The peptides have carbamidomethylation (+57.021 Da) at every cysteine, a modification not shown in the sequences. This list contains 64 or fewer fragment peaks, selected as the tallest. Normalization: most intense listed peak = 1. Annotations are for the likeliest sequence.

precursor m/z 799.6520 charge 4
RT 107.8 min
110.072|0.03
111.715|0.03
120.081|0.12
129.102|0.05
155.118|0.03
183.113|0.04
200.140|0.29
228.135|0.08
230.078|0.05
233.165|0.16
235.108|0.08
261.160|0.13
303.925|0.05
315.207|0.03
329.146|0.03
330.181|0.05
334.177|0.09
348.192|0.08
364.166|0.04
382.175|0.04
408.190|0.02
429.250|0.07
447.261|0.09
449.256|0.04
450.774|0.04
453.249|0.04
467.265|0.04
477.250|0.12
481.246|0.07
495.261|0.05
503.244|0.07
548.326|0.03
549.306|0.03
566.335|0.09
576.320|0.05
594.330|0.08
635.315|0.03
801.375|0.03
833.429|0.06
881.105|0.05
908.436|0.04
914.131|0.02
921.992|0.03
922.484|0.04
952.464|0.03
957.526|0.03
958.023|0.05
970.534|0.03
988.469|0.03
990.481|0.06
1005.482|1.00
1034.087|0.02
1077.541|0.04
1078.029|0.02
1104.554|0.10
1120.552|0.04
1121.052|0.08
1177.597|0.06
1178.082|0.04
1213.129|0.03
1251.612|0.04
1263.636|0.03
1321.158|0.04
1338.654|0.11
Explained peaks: 110.072 -> imm. H | 120.081 -> imm. F | 200.140 -> a2 | 228.135 -> b2 | 833.429 -> y7 | 908.436 -> b25^3+ | 1120.552 -> y20^2+ | 1121.052 -> y20^2+ 13C
Leading candidate: NINDVDTALSFYHMAGASLDKVTMQQVAR 0.60

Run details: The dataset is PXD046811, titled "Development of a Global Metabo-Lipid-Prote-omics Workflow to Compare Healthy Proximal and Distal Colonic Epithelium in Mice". The sample originates from Mus musculus. Digestion enzyme: trypsin. Fragmentation was carried out by HCD, with Q Exactive HF-X as the instrument.